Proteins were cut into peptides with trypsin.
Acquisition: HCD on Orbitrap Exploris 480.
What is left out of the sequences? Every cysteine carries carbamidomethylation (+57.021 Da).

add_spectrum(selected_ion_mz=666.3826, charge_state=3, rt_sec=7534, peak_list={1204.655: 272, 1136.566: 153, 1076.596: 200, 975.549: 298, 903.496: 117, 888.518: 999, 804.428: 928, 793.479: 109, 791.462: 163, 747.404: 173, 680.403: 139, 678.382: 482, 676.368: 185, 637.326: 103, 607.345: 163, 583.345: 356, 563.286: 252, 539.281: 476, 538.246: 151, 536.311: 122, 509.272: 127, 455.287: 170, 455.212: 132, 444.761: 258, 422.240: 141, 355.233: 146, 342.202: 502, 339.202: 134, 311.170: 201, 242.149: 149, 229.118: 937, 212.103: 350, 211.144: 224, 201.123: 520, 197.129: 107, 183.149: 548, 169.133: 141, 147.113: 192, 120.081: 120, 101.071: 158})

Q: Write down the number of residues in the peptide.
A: Length: 19 residues.

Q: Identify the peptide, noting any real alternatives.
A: VELLQPLGATSPIAAFLEK
Est. probability: 99%
Also possible: none found

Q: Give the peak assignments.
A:
888.518	y8
229.118	b2
183.149	int PL-CO
201.123	a2
342.202	b3
678.382	y6
583.345	b5
975.549	y9
1204.655	y12
444.761	y8 2+
211.144	int PL
1076.596	y10
147.113	y1
455.287	b4
791.462	y7
607.345	y5
101.071	Imm-Q
242.149	int LQ
355.233	int LLQ
680.403	b6
339.202	int LQP
536.311	y4
120.081	Imm-F
793.479	b7
Probable co-eluting peptide: LDPNVPIEDTVGAIADMVK, charge 3, m/z 666.35; its peaks: b5 539.281, y5 563.286, y6 676.368, y7 747.404, y8 804.428, y9 903.496